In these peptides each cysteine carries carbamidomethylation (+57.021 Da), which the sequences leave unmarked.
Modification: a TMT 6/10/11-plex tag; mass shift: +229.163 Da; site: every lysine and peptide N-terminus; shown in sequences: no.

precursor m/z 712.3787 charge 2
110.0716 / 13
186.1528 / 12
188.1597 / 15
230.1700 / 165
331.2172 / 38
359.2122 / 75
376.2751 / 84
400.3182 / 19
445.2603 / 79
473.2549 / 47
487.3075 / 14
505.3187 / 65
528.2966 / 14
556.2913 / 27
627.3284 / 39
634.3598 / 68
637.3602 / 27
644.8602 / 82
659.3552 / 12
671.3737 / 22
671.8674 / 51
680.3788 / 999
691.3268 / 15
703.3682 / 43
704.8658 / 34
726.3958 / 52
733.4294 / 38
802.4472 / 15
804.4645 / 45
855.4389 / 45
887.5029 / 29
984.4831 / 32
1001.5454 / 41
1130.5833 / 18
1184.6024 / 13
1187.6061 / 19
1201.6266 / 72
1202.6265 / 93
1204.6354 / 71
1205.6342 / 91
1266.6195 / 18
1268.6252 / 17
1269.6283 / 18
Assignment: ENM(+15.99)AVEEK
Reliability: confident
Also possible: none close
Elemental formula: C54[13C]8H104N12[15N]2O21S; Theoretical neutral mass: 1422.7430 Da; Intensity explained: 73%; Cleavages seen: 7 of 7; Neutral mass: 1422.743 Da; Order taken from the database: none
Marked peaks: cleaved tag (230.17); a1 (331.22); b1 (359.21); y1 (376.28); a2 (445.26); b2 (473.25); y2-18 (487.31); y2 (505.32); b3-64 (556.29); b4-64 (627.33); y3 (634.36); precursor-64^2+ (680.38); b4 (691.33); precursor-18^2+ (703.37); b5-64 (726.40); y4 (733.43); y5 (804.46); b6-64 (855.44); y6-64 (887.50); b7-64 (984.48); y7-64 (1001.55)

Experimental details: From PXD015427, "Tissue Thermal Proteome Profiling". The sample originates from Rattus norvegicus. The peptides come from proteins digested with trypsin. Spectra from Q Exactive, fragmentation method HCD.